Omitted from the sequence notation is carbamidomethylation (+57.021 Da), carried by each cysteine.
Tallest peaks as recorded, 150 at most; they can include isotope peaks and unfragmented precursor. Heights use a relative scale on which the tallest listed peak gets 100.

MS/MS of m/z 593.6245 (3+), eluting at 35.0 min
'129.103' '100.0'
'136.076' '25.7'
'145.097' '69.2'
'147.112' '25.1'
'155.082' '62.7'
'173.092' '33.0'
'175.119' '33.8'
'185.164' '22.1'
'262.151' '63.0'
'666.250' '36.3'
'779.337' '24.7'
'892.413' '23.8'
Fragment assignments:
| m/z | ion |
|---|---|
| 175.119 | y1 +R |
| 262.151 | y2 +S |
| 666.250 | y5 +ECD |
| 779.337 | y6 +I |
| 892.413 | y7 +L |
| 173.092 | b2 +AT |
| 155.082 | b2-H2O |
| 145.097 | a2 |
Shortlist:
* ATAGTDEKLLIECDSR (0.90)
PTMs: only the fixed ones
Intensity explained: 67%
Bonds covered: 6 of 15
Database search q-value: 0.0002
Residues whose order the peaks leave open: A1-T2, A3-L9, E12-D14

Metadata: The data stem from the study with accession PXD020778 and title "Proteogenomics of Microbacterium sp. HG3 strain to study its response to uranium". Sample source (organism): Microbacterium sp. Sample details: strain: HG3. For digestion, trypsin was used. Acquisition instrument: Q Exactive HF.